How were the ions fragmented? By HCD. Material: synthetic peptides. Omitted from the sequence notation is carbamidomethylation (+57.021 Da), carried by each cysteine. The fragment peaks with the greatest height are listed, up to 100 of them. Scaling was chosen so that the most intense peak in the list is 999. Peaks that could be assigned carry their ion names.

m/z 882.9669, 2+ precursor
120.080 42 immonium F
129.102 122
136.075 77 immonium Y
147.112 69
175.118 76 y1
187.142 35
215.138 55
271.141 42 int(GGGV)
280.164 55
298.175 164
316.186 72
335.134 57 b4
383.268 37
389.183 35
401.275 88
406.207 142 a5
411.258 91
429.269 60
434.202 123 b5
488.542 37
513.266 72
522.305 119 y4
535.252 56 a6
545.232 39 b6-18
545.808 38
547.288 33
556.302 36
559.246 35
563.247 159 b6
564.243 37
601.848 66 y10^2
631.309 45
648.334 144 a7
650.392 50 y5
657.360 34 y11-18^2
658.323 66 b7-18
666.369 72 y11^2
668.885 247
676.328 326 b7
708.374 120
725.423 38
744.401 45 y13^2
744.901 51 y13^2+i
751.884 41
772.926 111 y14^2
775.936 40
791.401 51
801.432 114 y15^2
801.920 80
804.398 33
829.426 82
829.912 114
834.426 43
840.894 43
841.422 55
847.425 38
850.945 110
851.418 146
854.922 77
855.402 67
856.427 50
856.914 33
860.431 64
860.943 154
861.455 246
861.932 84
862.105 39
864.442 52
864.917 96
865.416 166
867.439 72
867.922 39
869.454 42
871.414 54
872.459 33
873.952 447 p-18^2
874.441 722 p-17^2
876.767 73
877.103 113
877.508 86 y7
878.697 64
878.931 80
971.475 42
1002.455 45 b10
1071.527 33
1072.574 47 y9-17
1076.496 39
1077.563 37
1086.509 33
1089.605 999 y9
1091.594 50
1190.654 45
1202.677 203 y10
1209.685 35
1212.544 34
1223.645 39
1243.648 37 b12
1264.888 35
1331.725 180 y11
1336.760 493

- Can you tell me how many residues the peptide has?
  A total of 16 residues.

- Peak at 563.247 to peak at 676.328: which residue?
  Here the gap is 113.081, a match for leucine or isoleucine (L/I) with its residue mass of 113.084.

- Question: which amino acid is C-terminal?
  Arginine (R).

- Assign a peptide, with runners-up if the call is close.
  YGGGVELPDNLKSLFR - 99%